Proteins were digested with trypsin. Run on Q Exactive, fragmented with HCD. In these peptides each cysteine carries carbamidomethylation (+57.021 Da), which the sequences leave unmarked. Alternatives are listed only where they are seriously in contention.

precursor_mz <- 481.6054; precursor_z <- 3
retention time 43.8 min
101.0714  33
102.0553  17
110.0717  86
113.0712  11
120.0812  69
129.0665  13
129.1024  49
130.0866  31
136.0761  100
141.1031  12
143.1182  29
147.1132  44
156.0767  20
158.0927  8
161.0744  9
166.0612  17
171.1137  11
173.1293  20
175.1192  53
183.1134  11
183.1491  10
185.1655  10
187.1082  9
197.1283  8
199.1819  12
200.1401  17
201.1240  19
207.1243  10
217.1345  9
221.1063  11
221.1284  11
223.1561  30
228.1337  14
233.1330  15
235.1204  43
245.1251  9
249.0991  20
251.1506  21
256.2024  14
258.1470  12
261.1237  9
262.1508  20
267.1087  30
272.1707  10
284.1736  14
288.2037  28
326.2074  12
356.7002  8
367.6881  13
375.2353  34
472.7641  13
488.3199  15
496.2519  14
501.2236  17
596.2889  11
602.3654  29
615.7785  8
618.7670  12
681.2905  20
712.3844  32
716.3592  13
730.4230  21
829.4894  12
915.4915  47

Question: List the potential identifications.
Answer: EHPHIVQNLLSR
Confidence in the match: 99%

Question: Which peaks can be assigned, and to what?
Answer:
- immonium Q, 101.0714
- a1, 102.0553
- immonium H, 110.0717
- y1-17, 158.0927
- y1, 175.1192
- y2-17, 245.1251
- b2-18, 249.0991
- y2, 262.1508
- b2, 267.1087
- y3, 375.2353
- y4, 488.3199
- b4, 501.2236
- b5-18, 596.2889
- y5, 602.3654
- y6, 730.4230
- y7, 829.4894

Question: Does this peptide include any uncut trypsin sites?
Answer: Missed sites: 0.

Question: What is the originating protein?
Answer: Arylsulfatase B (Arsb, P50429), residues 491 to 502.